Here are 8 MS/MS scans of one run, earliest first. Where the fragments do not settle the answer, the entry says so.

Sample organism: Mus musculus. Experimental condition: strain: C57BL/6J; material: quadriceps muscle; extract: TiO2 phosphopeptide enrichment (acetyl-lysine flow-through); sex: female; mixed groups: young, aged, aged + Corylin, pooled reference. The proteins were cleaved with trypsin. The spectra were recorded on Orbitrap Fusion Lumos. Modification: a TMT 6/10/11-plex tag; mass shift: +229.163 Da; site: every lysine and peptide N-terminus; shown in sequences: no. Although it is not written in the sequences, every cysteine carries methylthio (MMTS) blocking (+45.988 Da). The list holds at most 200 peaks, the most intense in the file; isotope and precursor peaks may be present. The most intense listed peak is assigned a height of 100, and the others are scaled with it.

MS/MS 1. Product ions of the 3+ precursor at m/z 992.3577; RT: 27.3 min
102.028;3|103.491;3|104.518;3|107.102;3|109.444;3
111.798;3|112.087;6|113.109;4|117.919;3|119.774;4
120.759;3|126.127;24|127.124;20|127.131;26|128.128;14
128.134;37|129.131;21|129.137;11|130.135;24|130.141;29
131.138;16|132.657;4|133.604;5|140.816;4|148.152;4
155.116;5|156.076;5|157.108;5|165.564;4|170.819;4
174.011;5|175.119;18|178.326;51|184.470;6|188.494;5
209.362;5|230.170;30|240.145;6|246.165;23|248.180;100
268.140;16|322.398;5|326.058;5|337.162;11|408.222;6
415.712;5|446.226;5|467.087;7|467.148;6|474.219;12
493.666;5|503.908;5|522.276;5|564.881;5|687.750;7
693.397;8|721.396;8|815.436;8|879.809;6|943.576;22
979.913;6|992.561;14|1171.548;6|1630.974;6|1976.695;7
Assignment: not identified

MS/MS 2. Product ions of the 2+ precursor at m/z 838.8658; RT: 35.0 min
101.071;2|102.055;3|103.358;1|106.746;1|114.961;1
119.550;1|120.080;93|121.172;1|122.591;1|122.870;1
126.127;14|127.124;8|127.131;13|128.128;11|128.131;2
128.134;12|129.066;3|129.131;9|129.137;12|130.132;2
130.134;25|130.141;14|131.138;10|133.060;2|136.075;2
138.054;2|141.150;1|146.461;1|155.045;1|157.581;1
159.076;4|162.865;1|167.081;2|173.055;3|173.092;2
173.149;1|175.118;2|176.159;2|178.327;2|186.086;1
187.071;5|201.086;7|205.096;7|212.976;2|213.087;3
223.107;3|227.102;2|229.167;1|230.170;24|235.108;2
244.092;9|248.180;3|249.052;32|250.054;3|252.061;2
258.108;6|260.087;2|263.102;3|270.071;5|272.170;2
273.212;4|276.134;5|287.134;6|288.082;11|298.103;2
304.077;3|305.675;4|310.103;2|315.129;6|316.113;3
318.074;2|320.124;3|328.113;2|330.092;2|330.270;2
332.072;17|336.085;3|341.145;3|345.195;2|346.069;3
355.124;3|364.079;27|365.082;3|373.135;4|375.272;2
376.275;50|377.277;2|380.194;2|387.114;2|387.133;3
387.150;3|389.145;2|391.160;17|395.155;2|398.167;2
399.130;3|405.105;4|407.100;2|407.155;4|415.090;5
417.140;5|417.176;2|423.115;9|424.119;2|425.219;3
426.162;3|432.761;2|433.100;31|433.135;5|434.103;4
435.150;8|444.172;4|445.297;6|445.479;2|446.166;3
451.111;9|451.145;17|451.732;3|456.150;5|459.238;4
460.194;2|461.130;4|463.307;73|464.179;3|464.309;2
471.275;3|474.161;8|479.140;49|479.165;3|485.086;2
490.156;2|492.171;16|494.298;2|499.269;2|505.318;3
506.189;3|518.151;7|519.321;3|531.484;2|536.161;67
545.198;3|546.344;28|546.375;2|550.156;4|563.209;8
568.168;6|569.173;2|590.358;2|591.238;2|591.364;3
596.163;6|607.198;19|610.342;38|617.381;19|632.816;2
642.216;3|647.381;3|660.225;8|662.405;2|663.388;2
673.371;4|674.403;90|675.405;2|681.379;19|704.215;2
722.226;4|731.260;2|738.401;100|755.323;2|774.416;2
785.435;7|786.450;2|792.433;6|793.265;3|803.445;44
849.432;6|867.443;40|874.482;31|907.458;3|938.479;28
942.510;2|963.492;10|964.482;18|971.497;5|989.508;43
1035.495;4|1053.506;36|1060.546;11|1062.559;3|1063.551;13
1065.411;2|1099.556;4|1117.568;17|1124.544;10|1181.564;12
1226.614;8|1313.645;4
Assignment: no confident match

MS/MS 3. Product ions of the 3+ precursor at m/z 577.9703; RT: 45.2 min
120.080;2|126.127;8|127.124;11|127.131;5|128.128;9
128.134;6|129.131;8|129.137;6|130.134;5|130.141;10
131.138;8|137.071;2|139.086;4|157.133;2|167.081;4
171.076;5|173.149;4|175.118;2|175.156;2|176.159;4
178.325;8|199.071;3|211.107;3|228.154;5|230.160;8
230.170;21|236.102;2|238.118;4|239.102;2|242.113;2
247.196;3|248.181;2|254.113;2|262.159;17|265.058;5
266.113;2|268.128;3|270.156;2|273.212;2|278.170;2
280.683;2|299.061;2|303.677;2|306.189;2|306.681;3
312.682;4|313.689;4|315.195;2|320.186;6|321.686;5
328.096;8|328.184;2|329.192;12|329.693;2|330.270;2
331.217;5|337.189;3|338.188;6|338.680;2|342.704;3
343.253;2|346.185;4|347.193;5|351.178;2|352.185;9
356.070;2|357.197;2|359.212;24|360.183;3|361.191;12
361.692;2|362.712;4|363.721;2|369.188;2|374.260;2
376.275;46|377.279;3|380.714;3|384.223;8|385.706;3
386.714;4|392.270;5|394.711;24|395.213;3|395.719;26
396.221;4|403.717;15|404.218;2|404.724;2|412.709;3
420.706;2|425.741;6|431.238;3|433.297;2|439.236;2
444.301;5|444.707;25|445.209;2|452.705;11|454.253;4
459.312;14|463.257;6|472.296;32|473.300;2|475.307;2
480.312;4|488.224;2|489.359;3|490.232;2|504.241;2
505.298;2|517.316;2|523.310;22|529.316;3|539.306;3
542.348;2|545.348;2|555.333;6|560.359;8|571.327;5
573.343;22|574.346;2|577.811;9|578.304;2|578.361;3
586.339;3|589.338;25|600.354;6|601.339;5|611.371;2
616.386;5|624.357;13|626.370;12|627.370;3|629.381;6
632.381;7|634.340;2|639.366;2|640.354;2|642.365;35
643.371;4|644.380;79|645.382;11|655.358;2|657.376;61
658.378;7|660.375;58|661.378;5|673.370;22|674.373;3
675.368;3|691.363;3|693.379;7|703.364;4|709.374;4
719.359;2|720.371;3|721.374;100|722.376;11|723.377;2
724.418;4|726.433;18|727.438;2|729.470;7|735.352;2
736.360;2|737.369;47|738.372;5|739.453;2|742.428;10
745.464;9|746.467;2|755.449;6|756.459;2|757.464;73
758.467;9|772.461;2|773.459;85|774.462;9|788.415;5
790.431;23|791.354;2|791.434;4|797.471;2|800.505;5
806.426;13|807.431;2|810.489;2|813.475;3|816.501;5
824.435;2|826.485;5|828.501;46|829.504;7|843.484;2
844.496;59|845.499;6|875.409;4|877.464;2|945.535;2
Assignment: unknown

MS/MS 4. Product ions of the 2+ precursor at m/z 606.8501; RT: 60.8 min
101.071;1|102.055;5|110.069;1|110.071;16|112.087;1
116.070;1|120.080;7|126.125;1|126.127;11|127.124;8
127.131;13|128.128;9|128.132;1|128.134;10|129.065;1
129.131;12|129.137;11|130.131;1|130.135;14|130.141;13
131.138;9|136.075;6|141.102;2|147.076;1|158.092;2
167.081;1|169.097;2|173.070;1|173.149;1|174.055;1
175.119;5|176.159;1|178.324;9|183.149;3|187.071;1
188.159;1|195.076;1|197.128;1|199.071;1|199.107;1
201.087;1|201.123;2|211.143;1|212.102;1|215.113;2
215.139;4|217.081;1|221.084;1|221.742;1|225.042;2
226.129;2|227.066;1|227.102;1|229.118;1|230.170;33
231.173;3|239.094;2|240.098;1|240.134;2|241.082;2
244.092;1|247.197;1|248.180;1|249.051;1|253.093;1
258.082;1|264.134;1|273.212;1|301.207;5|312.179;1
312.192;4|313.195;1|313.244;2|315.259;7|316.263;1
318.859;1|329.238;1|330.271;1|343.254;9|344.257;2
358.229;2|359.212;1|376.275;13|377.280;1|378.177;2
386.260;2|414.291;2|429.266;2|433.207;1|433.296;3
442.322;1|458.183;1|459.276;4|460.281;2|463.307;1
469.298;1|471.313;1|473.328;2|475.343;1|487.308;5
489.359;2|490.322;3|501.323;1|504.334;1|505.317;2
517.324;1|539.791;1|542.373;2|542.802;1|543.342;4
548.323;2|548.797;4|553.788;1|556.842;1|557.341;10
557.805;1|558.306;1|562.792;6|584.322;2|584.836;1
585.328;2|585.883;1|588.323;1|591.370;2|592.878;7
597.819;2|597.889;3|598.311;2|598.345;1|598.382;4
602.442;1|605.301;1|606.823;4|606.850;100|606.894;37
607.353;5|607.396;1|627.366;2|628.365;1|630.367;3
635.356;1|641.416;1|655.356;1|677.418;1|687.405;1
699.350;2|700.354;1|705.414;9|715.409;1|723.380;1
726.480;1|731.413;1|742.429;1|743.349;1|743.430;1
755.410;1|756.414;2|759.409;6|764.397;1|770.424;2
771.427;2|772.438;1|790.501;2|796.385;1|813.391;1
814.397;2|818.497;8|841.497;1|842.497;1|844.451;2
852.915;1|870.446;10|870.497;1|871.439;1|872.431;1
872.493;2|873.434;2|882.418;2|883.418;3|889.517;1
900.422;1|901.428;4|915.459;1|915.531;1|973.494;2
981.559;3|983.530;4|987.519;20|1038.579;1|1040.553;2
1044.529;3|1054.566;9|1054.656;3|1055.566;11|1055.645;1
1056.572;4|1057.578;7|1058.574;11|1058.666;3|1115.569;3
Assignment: IFTNLYGR, probability 90%
Modified residues: only the fixed ones
Matched intensity: 45%
Labelled peaks:
- p++, 606.850
- whole tag, 230.170
- tag reporter, 130.135
- tag reporter, 127.131
- tag reporter, 130.141
- tag reporter, 129.131
- tag reporter, 129.137
- tag reporter, 126.127
- tag reporter, 128.134
- y7, 870.446
- b4, 705.414
- b1, 343.254
- tag reporter, 131.138
- tag reporter, 128.128
- tag reporter, 127.124
- b5, 818.497
- a1, 315.259
- imm. F, 120.080
- imm. Y, 136.075
- p++ 13C, 607.353
- y1, 175.119
- b2, 490.322
- whole tag 13C, 231.173
- b6, 981.559
- b3, 591.370
- b1 13C, 344.257
- a5, 790.501
- y3-NH3, 378.177
- y2-NH3, 215.113
- y1-NH3, 158.092
- y6, 723.380
- a4, 677.418
- imm. R-NH3, 112.087
- b7, 1038.579
- a1 13C, 316.263
- b4-H2O, 687.405
- tag reporter, 126.125
- tag reporter, 130.131
- tag reporter, 128.132

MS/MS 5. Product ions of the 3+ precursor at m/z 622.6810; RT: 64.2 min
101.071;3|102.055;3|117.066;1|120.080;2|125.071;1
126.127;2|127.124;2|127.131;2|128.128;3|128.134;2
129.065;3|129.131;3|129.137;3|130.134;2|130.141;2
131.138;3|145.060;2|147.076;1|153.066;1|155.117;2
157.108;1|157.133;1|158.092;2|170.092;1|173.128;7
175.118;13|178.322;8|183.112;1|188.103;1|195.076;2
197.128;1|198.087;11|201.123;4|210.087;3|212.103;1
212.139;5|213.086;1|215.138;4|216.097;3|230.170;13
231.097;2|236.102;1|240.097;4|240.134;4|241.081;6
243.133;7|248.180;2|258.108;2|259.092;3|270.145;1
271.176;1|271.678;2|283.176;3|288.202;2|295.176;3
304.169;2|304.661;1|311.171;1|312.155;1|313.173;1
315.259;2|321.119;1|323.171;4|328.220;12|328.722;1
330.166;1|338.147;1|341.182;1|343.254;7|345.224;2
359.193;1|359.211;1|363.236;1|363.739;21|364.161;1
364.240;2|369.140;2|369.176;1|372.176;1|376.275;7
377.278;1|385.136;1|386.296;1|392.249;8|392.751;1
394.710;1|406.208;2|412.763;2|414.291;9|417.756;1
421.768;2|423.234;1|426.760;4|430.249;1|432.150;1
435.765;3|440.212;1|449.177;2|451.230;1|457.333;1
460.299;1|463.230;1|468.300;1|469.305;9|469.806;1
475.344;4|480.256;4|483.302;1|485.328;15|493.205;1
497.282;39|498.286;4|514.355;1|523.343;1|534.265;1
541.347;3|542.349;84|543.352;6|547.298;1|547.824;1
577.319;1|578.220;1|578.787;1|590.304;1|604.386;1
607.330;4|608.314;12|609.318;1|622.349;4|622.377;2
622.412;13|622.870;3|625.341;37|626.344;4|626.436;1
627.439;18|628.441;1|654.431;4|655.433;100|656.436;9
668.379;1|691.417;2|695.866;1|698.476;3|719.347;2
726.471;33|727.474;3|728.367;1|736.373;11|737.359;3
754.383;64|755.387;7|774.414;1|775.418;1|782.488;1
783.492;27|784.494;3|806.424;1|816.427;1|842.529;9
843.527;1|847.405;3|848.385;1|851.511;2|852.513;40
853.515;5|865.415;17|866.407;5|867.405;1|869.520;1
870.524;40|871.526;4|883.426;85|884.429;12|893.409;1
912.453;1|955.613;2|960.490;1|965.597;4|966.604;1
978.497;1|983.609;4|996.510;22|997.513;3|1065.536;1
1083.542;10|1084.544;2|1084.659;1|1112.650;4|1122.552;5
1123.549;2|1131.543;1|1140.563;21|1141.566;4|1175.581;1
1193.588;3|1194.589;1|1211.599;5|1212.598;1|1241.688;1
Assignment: no confident match

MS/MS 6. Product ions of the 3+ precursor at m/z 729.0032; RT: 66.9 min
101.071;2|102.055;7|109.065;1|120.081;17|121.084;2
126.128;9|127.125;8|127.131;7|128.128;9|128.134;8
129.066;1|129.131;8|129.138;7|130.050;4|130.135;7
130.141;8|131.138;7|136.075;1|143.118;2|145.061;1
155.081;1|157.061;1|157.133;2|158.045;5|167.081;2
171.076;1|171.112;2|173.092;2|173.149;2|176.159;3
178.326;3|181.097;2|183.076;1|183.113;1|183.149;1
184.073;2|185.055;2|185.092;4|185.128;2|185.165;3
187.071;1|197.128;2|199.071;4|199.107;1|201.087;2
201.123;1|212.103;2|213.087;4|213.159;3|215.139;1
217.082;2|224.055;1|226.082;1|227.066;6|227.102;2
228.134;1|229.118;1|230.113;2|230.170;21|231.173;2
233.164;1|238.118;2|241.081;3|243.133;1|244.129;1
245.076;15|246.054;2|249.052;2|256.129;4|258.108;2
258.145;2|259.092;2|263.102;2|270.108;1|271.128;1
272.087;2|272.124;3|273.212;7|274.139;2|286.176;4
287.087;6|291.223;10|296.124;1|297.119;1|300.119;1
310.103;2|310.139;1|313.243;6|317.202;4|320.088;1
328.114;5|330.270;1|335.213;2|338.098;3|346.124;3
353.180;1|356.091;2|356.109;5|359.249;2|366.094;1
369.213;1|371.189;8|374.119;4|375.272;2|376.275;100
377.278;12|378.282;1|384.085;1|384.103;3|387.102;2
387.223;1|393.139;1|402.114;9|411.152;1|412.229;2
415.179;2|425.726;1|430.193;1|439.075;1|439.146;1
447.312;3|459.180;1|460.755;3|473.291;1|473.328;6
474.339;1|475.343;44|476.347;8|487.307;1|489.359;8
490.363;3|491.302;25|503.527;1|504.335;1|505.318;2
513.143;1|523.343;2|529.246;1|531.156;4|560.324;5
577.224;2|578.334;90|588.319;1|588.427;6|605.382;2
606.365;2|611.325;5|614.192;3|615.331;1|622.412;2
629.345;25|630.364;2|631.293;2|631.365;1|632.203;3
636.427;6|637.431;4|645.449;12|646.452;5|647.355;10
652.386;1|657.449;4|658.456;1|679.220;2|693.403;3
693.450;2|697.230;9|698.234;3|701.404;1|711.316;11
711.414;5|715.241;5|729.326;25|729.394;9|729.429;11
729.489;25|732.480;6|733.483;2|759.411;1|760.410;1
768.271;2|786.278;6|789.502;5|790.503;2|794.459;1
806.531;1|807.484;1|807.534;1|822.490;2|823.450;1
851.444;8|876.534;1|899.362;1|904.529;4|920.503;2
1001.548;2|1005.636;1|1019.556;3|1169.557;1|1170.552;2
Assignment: no peptide assigned

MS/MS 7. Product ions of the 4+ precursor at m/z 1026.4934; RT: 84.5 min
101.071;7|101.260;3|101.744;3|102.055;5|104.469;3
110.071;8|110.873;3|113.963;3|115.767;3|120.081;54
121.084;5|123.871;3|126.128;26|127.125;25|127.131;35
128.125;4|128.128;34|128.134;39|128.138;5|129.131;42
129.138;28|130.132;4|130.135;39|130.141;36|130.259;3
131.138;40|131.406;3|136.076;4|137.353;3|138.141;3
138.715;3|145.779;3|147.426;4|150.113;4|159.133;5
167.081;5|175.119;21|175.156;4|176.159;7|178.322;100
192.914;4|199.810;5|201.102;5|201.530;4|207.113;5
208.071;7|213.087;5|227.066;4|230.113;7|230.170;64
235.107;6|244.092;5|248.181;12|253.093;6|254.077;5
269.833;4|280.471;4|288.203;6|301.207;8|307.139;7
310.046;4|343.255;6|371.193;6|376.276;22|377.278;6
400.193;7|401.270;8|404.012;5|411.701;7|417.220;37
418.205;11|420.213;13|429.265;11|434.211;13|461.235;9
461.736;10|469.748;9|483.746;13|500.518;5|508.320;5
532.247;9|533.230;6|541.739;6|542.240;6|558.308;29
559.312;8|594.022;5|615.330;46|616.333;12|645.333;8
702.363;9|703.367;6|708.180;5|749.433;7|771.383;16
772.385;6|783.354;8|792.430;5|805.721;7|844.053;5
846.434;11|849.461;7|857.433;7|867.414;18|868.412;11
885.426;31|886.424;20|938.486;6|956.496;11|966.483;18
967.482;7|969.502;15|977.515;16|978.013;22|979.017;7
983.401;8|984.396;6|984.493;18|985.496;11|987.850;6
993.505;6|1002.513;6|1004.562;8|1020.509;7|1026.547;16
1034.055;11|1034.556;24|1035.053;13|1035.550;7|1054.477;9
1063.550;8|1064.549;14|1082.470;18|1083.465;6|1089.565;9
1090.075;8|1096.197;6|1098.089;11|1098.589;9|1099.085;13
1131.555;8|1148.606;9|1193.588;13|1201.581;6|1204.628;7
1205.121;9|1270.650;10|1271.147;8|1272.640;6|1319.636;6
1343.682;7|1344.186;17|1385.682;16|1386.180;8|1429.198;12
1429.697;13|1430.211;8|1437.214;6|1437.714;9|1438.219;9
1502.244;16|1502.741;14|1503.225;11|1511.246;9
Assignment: no confident match

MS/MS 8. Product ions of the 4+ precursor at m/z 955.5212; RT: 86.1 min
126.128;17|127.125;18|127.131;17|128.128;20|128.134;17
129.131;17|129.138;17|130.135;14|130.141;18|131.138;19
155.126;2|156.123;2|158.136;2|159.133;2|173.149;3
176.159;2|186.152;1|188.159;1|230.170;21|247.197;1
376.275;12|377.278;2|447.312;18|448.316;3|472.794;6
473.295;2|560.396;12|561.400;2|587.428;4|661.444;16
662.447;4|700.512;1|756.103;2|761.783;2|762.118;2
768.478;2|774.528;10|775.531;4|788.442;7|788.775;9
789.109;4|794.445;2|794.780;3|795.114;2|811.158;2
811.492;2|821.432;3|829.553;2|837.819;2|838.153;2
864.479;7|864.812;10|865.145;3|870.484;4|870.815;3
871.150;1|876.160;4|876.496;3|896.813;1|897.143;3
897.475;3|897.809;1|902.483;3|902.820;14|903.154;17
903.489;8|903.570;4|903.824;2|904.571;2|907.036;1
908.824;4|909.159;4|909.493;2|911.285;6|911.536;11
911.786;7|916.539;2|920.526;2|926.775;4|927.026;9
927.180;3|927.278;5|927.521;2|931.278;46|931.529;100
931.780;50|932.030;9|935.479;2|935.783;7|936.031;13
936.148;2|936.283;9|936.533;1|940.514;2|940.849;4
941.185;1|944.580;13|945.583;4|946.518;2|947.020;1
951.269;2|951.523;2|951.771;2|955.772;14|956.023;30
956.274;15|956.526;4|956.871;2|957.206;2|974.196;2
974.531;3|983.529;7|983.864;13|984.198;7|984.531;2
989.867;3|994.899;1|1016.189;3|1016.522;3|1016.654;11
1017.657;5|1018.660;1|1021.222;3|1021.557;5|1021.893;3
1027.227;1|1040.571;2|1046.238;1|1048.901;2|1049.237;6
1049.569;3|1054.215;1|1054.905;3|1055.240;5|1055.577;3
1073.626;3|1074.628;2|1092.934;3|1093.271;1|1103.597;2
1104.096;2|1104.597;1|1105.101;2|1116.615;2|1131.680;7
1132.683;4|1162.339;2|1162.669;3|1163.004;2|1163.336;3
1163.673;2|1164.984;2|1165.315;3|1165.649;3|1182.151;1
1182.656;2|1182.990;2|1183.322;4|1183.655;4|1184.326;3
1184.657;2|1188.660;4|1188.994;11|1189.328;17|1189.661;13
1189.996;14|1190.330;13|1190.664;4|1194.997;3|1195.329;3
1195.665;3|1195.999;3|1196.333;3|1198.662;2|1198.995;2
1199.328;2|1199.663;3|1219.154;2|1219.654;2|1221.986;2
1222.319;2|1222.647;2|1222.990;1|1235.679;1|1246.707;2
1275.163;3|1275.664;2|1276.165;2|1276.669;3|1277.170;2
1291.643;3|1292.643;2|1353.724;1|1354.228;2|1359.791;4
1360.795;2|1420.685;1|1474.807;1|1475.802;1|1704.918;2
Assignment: unassigned